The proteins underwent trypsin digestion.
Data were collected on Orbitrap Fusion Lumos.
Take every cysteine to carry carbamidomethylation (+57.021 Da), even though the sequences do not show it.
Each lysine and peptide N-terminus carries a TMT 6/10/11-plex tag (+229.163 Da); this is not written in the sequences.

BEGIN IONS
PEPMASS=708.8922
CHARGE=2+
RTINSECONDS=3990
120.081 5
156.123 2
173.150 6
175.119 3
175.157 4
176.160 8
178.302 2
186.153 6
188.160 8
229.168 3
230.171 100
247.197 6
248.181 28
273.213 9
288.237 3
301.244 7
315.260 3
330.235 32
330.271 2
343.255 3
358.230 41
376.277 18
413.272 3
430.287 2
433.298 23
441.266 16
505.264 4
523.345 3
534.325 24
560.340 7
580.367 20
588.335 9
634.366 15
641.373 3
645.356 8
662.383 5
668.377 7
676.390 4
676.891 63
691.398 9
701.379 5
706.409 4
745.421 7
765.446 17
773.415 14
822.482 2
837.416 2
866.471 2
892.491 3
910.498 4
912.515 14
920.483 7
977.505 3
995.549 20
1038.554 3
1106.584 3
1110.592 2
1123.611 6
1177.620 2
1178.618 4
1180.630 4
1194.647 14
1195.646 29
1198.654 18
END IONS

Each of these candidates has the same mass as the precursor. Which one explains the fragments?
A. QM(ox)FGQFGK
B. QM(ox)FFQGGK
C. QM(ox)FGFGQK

A, QM(ox)FGQFGK. Count of matched b and y ions: 8 for A, 6 for B and 5 for C.

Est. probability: 99%
Assignments: 230.171 -> whole tag, 676.891 -> precursor-CH4SO++, 358.230 -> b1+, 330.235 -> a1+, 433.298 -> y2+, 580.367 -> y3+, 995.549 -> y7-CH4SO+, 376.277 -> y1+, 765.446 -> y5+, 441.266 -> b2-CH4SO+, 773.415 -> b5-CH4SO+, 912.515 -> y6+, 691.398 -> y4-NH3+, 588.335 -> b3-CH4SO+, 645.356 -> b4-CH4SO+, 920.483 -> b6-CH4SO+, 120.081 -> immonium F, 505.264 -> b2+, 977.505 -> b7-CH4SO+, 837.416 -> b5+